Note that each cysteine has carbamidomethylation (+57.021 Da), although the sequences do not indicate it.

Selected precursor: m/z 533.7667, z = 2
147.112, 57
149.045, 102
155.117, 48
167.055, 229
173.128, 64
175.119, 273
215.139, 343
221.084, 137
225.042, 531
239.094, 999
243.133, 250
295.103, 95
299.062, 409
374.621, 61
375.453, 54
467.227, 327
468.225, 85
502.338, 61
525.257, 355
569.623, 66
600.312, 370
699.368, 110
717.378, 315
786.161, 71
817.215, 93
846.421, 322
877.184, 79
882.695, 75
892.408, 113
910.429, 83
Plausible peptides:
1. RLNTDYER - 0.90
Modifications: none
Mass error: -1.4 ppm
Bonds covered: 3 of 7
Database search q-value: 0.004
From protein: Pyruvate, phosphate dikinase (B9G79_12955, A0A1Z3NAB0)
Residues: 667-674
Organism: Bdellovibrio bacteriovorus
Precursor neutral mass: 1065.519 Da
Annotation: 175.119: y1 | 467.227: y3 | 525.257: precursor-NH3++ | 600.312: b5 | 892.408: b7 | 910.429: y7

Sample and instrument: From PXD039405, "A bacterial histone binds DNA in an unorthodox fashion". Sample conditions: organism: Bdellovibrio bacteriovorus; material: cells; extract: whole cell extract; method: Q Exactive, HCD, 120 min gradient. The digestion used trypsin. Peptides were fragmented with HCD.